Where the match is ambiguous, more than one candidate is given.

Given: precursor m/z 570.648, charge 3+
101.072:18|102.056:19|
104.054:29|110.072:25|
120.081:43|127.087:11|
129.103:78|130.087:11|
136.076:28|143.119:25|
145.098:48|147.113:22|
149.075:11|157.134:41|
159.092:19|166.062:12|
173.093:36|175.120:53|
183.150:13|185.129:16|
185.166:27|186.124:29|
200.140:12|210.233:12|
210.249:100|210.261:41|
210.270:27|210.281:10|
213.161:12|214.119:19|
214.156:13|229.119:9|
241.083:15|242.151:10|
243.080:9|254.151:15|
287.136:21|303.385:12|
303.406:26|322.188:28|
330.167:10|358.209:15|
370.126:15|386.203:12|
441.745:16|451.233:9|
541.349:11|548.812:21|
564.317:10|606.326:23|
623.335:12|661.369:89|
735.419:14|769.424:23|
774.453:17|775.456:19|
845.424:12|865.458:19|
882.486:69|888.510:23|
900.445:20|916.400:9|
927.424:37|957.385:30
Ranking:
1. TANVIDTIPEPLRDR (prob. 0.99)
Molecular formula: C73H124N22O25
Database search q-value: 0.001
Protein match: Lon protease homolog, mitochondrial (Lon, Q7KUT2)
Location: 679-693
Peaks accounted for: 102.06 Imm-E | 145.10 a2 | 173.09 b2 | 175.12 y1 | 287.14 b3 | 330.17 int. IDT | 358.21 a4 | 386.20 b4 | 441.75 y7 2+ | 548.81 y9 2+ | 606.33 y10 2+ | 769.42 y13 2+ | 865.46 y7-NH3 | 882.49 y7

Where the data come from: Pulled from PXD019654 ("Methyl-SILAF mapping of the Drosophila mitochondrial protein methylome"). Species sampled: Drosophila melanogaster. The proteins were cleaved with trypsin. The fragments were produced by HCD.